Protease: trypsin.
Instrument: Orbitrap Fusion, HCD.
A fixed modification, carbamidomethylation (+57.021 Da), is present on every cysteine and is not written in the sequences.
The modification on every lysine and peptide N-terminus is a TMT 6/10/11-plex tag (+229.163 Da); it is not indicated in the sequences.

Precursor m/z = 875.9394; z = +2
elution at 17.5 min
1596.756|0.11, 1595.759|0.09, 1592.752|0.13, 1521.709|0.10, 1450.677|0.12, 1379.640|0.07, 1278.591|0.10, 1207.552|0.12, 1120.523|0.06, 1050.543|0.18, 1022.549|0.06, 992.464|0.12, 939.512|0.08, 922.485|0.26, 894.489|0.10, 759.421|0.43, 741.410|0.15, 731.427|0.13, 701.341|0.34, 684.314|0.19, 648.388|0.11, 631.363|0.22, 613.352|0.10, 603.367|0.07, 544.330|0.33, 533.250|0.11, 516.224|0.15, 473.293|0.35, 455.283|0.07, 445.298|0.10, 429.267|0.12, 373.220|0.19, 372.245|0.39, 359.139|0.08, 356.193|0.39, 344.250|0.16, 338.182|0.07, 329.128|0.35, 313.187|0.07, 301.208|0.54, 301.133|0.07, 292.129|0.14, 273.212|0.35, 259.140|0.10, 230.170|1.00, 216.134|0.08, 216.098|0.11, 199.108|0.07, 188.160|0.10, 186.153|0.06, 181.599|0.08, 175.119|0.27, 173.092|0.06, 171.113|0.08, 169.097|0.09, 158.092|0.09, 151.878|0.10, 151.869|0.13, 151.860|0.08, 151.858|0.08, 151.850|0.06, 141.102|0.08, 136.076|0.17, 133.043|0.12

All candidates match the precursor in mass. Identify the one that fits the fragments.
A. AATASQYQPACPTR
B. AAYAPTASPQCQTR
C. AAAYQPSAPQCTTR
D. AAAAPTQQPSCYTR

A; AATASQYQPACPTR. b and y ions matched in the spectrum: 18 for A, 5 for B, 5 for C and 5 for D.

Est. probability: 99%
Fragment assignments: 133.043 is imm. C(cam) | 136.076 is imm. Y | 141.102 is internal-PA-CO | 158.092 is y1-NH3 | 169.097 is internal-PA | 171.113 is internal-PT-CO | 173.092 is internal-AT | 175.119 is y1 | 199.108 is internal-PT | 216.098 is internal-SQ | 230.170 is whole tag | 259.140 is y2-NH3 | 273.212 is a1 | 292.129 is internal-QY | 301.208 is b1 | 329.128 is internal-PAC | 344.250 is a2 | 356.193 is y3-NH3 | 359.139 is internal-CPT | 372.245 is b2 | 373.220 is y3 | 445.298 is a3 | 455.283 is b3-H2O | 473.293 is b3 | 516.224 is y4-NH3 | 533.250 is y4 | 544.330 is b4 | 603.367 is a5 | 613.352 is b5-H2O | 631.363 is b5 | 684.314 is y6-NH3 | 701.341 is y6 | 731.427 is a6 | 741.410 is b6-H2O | 759.421 is b6 | 894.489 is a7 | 922.485 is b7 | 992.464 is y8 | 1022.549 is a8 | 1050.543 is b8 | 1120.523 is y9 | 1207.552 is y10 | 1278.591 is y11 | 1379.640 is y12 | 1450.677 is y13